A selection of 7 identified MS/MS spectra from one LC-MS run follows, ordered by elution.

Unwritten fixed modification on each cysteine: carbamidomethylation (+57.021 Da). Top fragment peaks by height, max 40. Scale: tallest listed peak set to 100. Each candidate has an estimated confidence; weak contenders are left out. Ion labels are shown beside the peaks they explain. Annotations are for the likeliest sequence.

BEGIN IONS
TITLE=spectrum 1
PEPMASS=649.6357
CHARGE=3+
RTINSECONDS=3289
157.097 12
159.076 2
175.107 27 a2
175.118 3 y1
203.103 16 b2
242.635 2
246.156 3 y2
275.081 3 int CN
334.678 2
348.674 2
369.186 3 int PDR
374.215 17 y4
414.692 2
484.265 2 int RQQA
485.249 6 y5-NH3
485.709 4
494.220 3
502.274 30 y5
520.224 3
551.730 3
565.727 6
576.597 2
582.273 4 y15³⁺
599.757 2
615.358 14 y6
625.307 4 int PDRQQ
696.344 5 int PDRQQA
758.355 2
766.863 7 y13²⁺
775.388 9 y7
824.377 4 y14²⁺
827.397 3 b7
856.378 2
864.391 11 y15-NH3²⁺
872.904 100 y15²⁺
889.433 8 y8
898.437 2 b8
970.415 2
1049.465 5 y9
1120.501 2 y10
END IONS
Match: TTPDRQQACNCIQGAAR
Assignment confidence: 99%
Modified residues: only the fixed ones; Intensity explained: 84%; Stretches of unproven order: R5-Q7, G14-A15

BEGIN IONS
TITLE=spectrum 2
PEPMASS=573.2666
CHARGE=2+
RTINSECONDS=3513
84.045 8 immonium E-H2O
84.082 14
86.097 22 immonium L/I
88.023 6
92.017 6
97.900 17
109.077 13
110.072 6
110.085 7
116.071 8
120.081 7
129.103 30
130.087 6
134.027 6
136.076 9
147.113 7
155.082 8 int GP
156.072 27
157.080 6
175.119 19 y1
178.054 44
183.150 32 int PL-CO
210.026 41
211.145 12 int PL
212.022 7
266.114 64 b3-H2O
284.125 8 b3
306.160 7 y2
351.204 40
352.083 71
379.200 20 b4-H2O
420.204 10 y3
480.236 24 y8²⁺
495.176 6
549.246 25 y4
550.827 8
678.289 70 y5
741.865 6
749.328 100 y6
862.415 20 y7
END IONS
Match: EGPLAEENMR
Assignment confidence: 99%
Modified residues: none; Intensity explained: 53%; Stretches of unproven order: E1-G2

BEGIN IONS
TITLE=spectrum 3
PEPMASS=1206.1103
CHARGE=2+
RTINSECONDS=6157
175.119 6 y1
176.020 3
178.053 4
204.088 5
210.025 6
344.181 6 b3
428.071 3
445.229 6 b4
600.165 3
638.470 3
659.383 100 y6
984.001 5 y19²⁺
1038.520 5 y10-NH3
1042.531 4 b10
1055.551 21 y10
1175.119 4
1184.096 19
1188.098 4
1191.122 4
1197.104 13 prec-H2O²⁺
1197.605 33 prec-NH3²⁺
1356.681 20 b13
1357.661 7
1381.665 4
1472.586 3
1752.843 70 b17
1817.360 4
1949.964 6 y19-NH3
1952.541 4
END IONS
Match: (+42.01)-TTVTPSAGRELSNPPSDGISNLR
Assignment confidence: 90%
Modified residues: acetylation on the N-terminus; Intensity explained: 79%; Stretches of unproven order: T1-V3, P5-E10, L11-N13, P14-D17, G18-L22

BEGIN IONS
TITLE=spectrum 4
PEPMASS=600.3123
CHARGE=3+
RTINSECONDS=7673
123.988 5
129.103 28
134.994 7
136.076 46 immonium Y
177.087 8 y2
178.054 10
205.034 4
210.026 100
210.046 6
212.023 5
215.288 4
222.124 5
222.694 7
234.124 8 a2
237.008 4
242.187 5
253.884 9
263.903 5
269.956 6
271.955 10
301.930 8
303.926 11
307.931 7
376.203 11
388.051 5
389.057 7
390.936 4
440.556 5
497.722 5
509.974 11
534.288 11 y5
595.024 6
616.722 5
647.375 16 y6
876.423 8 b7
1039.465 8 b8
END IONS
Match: NFKEIDEYLLKQTSA
Assignment confidence: 90%
Modified residues: none; Intensity explained: 25%; Stretches of unproven order: N1-E7, K11-T13, S14-A15

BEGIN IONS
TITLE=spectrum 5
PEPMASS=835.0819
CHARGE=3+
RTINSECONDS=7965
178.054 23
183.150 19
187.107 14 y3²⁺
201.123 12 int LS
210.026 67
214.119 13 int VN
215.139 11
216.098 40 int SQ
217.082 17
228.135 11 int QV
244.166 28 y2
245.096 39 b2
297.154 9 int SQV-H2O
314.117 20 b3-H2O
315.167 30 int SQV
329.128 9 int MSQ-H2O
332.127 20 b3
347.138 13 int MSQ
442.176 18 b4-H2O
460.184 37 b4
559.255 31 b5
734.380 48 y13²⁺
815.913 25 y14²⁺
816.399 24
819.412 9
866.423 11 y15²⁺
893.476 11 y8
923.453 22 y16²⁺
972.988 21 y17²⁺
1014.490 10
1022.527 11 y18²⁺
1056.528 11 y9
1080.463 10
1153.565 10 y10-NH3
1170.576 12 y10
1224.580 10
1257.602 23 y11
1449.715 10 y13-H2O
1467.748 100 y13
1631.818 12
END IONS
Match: (+42.01)-AMSQVVNTYPLSNYSFGTKEPK
Assignment confidence: 90%
Modified residues: acetylation on the N-terminus; Intensity explained: 76%; Stretches of unproven order: A1-M2, P10-L11, S15-K19, P21-K22

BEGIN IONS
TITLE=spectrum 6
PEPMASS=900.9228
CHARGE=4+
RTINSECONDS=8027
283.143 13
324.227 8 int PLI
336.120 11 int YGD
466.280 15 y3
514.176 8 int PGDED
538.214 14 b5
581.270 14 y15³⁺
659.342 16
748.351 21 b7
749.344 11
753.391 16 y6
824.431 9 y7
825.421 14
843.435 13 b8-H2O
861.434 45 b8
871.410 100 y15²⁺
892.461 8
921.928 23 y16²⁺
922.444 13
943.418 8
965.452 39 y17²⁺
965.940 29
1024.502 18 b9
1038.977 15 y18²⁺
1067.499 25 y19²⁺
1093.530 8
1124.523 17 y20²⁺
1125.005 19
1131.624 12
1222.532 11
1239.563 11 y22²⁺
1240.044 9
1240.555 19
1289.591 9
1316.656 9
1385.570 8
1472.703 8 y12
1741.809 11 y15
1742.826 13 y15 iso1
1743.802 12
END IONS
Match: TTYGDPLIYVTENGFSTPGDEDFEKATADYKR
Assignment confidence: 90%
Modified residues: none; Intensity explained: 67%; Stretches of unproven order: T1-D5, P6-L7, T11-E12, P18-D20, E21-K25, T27-D29, Y30-R32

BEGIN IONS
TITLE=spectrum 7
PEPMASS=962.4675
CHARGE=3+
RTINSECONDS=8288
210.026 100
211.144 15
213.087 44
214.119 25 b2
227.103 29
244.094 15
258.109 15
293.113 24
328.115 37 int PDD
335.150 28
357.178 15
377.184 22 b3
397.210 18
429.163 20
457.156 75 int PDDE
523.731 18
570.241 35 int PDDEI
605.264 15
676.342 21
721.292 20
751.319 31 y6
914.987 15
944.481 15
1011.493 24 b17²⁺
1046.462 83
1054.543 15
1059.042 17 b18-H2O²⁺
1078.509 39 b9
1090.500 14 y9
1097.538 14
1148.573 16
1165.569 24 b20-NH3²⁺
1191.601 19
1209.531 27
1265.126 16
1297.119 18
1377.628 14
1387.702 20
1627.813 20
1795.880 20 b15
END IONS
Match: VNYEEISKDPMKFLTPEIPDDEIY
Assignment confidence: 90%
Modified residues: none; Intensity explained: 35%; Stretches of unproven order: V1-N2, E4-D9, P10-T15, P16-E17, P19-Y24

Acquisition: Sample species: Arabidopsis thaliana. Co-immunoprecipitation with tagged NEXT complex subunits (ZCCHC8A, ZCCHC8B, RBM7) and SERRATE from Arabidopsis flowers was used to identify interaction partners, compared with control IPs in wild-type Col-0. The study tests whether SERRATE recruits the nuclear exosome targeting complex to degrade primary miRNA precursors. Proteolysis was carried out with trypsin. Note that the instrument was Q Exactive.